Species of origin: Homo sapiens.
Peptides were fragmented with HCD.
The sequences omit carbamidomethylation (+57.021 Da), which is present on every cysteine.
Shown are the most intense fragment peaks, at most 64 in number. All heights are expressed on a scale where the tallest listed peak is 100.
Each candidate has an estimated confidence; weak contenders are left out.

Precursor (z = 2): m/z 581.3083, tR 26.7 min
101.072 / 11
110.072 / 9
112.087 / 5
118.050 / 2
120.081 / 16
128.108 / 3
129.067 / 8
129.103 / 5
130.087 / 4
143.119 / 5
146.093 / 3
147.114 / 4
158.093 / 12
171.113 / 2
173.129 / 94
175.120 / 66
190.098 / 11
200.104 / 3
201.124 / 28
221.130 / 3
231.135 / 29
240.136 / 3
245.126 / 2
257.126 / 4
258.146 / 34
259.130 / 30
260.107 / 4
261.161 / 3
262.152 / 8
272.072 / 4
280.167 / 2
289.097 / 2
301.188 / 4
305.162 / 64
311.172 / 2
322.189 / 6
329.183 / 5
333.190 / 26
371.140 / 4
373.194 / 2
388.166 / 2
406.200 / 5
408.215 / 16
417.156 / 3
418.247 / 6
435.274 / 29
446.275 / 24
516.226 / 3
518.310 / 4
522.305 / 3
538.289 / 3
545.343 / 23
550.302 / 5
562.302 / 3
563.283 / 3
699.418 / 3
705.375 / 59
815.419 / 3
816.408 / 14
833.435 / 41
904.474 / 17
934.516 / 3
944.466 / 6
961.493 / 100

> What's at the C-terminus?
R = arginine.

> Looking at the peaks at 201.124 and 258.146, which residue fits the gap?
The step is 57.022; glycine (G) has residue mass 57.021 and matches it.

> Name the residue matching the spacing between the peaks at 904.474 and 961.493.
For a gap of 57.019, the match is glycine (G), with residue mass 57.021.

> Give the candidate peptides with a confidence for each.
{"SLGAQCVIASR": "very strong"}

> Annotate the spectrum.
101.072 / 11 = Q immonium
110.072 / 9 = unassigned
112.087 / 5 = R-NH3 immonium
118.050 / 2 = unassigned
120.081 / 16 = unassigned
128.108 / 3 = unassigned
129.067 / 8 = GA internal
129.103 / 5 = unassigned
130.087 / 4 = unassigned
143.119 / 5 = LG-CO internal
146.093 / 3 = unassigned
147.114 / 4 = unassigned
158.093 / 12 = y1-NH3
171.113 / 2 = LG internal
173.129 / 94 = a2
175.120 / 66 = y1
190.098 / 11 = unassigned
200.104 / 3 = AQ internal
201.124 / 28 = b2
221.130 / 3 = unassigned
231.135 / 29 = unassigned
240.136 / 3 = b3-H2O
245.126 / 2 = y2-NH3
257.126 / 4 = GAQ internal
258.146 / 34 = b3
259.130 / 30 = unassigned
260.107 / 4 = CV internal
261.161 / 3 = unassigned
262.152 / 8 = y2
272.072 / 4 = unassigned
280.167 / 2 = unassigned
289.097 / 2 = QC internal
301.188 / 4 = a4
305.162 / 64 = unassigned
311.172 / 2 = b4-H2O
322.189 / 6 = unassigned
329.183 / 5 = b4
333.190 / 26 = y3
371.140 / 4 = unassigned
373.194 / 2 = CVI internal
388.166 / 2 = QCV internal
406.200 / 5 = unassigned
408.215 / 16 = y7-H2O^2
417.156 / 3 = GAQC internal
418.247 / 6 = unassigned
435.274 / 29 = unassigned
446.275 / 24 = y4
516.226 / 3 = unassigned
518.310 / 4 = unassigned
522.305 / 3 = unassigned
538.289 / 3 = unassigned
545.343 / 23 = y5
550.302 / 5 = unassigned
562.302 / 3 = unassigned
563.283 / 3 = unassigned
699.418 / 3 = unassigned
705.375 / 59 = y6
815.419 / 3 = y7-H2O
816.408 / 14 = y7-NH3
833.435 / 41 = y7
904.474 / 17 = y8
934.516 / 3 = unassigned
944.466 / 6 = y9-NH3
961.493 / 100 = y9

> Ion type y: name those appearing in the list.
y1, y2, y3, y4, y5, y6, y7, y8 and y9.

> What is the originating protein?
2,4-dienoyl-CoA reductase [(3E)-enoyl-CoA-producing], mitochondrial (DECR1, Q16698), residues 81 to 91.

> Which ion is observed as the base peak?
What appears at m/z 961.493 is y9, namely the last 9 residues (GAQCVIASR), charge 1+.

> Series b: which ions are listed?
b2, b3 and b4.